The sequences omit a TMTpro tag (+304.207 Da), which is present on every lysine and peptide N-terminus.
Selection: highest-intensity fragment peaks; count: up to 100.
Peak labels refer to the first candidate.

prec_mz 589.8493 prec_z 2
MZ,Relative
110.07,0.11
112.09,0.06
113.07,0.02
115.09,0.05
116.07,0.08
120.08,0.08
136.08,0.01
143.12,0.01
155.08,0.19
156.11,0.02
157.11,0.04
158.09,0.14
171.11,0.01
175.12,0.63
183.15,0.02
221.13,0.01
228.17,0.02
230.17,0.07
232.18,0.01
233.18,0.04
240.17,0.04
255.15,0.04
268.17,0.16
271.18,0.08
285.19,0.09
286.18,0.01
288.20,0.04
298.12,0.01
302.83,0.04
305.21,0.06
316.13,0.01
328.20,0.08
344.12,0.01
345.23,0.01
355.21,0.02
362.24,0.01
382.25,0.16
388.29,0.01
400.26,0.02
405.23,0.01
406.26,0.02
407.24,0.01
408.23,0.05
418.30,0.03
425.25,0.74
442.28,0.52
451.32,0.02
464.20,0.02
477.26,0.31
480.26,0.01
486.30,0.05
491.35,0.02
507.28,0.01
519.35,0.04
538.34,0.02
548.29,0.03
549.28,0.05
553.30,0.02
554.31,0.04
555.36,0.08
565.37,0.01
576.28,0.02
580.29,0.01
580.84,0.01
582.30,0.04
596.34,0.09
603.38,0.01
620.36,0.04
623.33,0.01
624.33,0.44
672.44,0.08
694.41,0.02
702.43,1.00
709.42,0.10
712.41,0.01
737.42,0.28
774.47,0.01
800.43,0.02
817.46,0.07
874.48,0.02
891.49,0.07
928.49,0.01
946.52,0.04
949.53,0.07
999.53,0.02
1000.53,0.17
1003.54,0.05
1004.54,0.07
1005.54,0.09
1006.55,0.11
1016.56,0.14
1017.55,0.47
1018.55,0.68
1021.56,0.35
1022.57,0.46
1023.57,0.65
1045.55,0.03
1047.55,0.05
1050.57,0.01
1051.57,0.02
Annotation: y6 = 702.43, y4-NH3 = 425.25, y1 = 175.12, y4 = 442.28, b3 = 624.33, b2 = 477.26, b4 = 737.42, int(PG) = 155.08, int(IPG) = 268.17, y1-NH3 = 158.09, a4 = 709.42, a3 = 596.34, y2-NH3 = 271.18, imm F = 120.08, y3-NH3 = 328.20, y5 = 555.36, y7 = 817.46, b6 = 891.49, imm R-NH3 = 112.09, tag ion = 305.21, y1-H2O = 157.11, y2 = 288.20, y5-NH3 = 538.34, y7-NH3 = 800.43, int(GL-CO) = 143.12, b1 = 362.24, prec-H2O²⁺ = 580.84, y3 = 345.23, int(GL) = 171.11
Call: GDFIPGLR
Conf.: 0.99
Share of listed intensity explained: 51%; Protein: Pyruvate dehydrogenase E1 component subunit alpha, somatic form, mitochondrial (Pdha1, P35486); Taxon: Mus musculus; Neutral mass: 1177.684 Da; Residues the ladder does not order: none

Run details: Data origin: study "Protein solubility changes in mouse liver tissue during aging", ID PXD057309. The biological material was derived from Mus musculus. Sample conditions: run type: fraction series; material: liver; fraction: 48. Protease: trypsin. Instrument: Orbitrap Exploris 480 (fragmentation by HCD).